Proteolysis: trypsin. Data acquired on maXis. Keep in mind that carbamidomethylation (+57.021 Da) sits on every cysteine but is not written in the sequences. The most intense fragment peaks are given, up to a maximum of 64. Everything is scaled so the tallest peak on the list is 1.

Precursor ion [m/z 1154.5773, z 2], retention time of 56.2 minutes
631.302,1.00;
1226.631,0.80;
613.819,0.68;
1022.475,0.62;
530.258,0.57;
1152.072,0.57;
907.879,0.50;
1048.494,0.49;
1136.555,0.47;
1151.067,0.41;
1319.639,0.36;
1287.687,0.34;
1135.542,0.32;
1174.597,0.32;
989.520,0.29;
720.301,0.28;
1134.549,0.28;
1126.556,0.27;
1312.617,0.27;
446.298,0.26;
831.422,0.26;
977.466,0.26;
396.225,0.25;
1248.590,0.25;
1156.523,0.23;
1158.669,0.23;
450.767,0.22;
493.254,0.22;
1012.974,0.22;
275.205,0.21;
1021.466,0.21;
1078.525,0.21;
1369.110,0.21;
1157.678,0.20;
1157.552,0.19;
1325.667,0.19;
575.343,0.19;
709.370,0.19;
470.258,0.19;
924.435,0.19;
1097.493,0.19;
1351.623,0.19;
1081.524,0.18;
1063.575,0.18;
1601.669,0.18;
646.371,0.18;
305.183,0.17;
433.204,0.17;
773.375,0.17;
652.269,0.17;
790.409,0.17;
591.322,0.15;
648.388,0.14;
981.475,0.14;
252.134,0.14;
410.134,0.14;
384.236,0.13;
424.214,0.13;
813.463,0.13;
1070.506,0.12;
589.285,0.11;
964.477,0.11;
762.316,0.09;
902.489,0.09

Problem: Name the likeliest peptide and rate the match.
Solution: MYDLEQQIINASQQAESLVK
Probability correct: 99%
Close rivals: n/a

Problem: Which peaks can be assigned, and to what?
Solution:
410.134	b3
446.298	y4
575.343	y5
646.371	y6
652.269	b5
762.316	b6-H2O
902.489	y8
989.520	y9
1021.466	b8
1134.549	b9
1174.597	y11
1248.590	b10
1287.687	y12
1319.639	b11

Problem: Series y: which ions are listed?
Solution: y4, y5, y6, y8, y9, y11 and y12.

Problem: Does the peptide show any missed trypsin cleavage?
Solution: No missed cleavages.